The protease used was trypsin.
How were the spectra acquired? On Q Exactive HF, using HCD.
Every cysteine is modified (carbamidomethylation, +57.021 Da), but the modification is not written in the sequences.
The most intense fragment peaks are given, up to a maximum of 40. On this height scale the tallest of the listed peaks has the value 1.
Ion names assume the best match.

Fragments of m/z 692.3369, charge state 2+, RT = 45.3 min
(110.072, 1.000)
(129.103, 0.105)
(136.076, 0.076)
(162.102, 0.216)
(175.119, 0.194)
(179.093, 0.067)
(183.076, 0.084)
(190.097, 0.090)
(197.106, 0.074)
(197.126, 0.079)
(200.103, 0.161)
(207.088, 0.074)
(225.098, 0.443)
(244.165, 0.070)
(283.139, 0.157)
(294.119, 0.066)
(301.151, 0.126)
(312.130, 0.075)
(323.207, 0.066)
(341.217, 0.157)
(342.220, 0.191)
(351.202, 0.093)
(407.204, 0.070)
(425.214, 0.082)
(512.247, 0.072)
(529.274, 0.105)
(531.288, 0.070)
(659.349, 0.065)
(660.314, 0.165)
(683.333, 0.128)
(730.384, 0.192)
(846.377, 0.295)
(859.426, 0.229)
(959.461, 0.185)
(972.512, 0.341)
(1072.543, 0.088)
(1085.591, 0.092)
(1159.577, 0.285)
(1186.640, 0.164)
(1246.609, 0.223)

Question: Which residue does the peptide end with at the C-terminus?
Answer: Arginine, i.e. R.

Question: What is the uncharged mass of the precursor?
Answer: 1382.659 Da [(m/z − 1.00728) × 2].

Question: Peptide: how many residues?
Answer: 12 residues in total.

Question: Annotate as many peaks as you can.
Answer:
175.119,y1
529.274,y4
660.314,y5
846.377,y7
959.461,y8
1072.543,y9
1159.577,y10
1246.609,y11
225.098,b2
312.130,b3
425.214,b4
512.247,y4-NH3
207.088,b2-H2O
294.119,b3-H2O
407.204,b4-H2O
197.106,a2
683.333,prec-H2O^2
110.072,imm H

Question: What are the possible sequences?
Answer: {"HSSLLGEMPQER": 0.99}

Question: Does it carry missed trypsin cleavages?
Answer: None were missed.

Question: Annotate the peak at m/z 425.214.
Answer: m/z: 425.214 | Ion: b4 | Description: the first 4 residues (HSSL), charge 1+

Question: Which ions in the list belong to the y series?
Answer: y1, y4, y5, y7, y8, y9, y10 and y11.

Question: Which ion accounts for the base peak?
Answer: The identity of the m/z 110.072 peak is imm H: the immonium ion of histidine.